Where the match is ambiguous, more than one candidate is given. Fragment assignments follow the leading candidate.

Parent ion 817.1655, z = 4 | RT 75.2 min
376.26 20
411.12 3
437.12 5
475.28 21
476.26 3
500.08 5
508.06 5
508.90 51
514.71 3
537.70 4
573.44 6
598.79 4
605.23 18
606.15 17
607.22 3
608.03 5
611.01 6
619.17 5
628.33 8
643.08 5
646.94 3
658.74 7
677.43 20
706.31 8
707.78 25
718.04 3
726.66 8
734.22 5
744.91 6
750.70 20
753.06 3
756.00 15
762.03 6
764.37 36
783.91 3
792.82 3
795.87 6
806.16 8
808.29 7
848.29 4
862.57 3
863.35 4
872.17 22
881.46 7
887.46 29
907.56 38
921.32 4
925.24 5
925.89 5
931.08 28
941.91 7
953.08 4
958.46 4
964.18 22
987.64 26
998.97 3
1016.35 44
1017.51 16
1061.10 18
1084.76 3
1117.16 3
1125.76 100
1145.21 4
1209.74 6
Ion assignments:
376.26	y1
475.28	y2
734.22	y4
848.29	y5
1016.35	y7
508.90	y7++
726.66	y10++
707.78	b10++
764.37	b11++
872.17	b13++
907.56	b14++
987.64	b15++
1061.10	b16++
1125.76	b17++
806.16	b12-H2O++ or b12-NH3++
476.26	y2 M+1
1017.51	y7 M+1
Proposed peptide: [TMT6plex]-AYH[Carbamidomethyl]EQLSVAEITNAC[Carbamidomethyl]FEPANQMVK[TMT6plex] (prob. 65%)
Observed mass: 3264.633 Da

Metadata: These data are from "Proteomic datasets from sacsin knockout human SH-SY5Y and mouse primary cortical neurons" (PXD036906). Sampled organism(s): Mus musculus. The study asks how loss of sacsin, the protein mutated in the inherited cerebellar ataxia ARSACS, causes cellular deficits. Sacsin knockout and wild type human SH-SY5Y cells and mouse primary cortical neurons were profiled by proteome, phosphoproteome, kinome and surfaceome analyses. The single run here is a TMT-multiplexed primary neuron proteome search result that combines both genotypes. Proteolysis was carried out with trypsin. Tandem mass spectra were obtained by CID. Fragment m/z values are accurate only to about 0.5.